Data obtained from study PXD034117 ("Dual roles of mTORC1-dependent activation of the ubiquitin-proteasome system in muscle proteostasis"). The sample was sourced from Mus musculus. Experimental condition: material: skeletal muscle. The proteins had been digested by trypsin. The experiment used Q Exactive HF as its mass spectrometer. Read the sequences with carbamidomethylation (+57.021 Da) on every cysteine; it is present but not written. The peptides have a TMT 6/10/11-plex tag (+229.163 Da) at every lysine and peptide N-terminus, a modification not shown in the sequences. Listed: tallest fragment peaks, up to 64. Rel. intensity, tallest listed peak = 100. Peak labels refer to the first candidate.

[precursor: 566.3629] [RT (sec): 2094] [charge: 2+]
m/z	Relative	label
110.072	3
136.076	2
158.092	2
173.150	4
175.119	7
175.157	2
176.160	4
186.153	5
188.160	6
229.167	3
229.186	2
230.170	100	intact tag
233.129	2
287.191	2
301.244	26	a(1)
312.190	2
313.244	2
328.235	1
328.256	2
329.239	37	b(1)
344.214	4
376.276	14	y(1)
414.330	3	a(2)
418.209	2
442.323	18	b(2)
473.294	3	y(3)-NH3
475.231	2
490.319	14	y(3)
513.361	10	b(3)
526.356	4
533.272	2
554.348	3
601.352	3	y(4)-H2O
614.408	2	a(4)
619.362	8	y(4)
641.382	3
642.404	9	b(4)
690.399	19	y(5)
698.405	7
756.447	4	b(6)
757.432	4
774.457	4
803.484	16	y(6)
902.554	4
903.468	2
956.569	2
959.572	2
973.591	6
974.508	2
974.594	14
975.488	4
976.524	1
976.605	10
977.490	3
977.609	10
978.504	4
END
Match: VLAEGGK
Assignment confidence: 0.75
Measured neutral mass: 1130.711 Da